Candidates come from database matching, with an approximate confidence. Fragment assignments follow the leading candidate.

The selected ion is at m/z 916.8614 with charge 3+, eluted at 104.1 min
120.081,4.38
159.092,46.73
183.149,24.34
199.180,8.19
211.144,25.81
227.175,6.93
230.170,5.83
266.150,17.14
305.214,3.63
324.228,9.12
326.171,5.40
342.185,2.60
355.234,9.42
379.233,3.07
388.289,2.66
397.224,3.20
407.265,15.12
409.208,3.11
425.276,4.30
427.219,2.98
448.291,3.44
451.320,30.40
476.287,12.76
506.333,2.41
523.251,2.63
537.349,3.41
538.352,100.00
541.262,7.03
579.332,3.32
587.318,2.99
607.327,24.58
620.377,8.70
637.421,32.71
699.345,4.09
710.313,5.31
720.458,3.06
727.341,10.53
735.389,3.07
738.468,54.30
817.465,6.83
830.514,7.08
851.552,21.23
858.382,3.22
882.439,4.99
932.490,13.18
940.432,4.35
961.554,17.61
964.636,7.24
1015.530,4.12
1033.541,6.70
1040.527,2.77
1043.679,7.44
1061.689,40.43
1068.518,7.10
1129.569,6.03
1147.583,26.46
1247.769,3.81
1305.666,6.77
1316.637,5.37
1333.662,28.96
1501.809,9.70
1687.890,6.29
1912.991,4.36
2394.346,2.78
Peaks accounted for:
451.32	y1
538.35	y2
637.42	y3
738.47	y4
851.55	y5
964.64	y6
1061.69	y7
1247.77	y8
2394.35	y19
227.18	b2
355.23	b3
620.38	b6
830.51	b8
961.55	b9
1501.81	b14
1687.89	b15
720.46	y4-H2O
1043.68	y7-H2O
199.18	a2
183.15	PI-CO internal
211.14	PI internal
266.15	PPA internal
324.23	PLL internal
326.17	PLD internal
342.19	PIM internal
379.23	PAPI internal
397.22	WPL internal
425.28	PLLT internal
427.22	PLDT internal
476.29	PPAPI internal
541.26	PLDTN internal
607.33	PPAPIM internal
727.34	PLDTNW internal
159.09	W immonium
305.21	tag ion
Candidates, best first:
  LLQPPAPIMPLDTNWPLLTVSK[TMTpro] | firm, 99%
Theoretical neutral mass: 2747.5620 Da; Error: +0.1 ppm; Intensity explained: 75%; Bond coverage: 13 of 21; Protein's organism: Rattus norvegicus; Observed mass: 2747.562 Da

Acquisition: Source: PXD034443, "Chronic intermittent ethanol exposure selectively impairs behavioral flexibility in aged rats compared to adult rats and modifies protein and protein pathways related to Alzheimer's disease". The sample was prepared from Rattus norvegicus. Conditions of this sample: material: hippocampus; time: young adult (8 weeks old at start); tmt mix: ethanol gavage and water gavage rats; fraction: 18. Proteolysis: trypsin. MS/MS acquired on Q Exactive HF.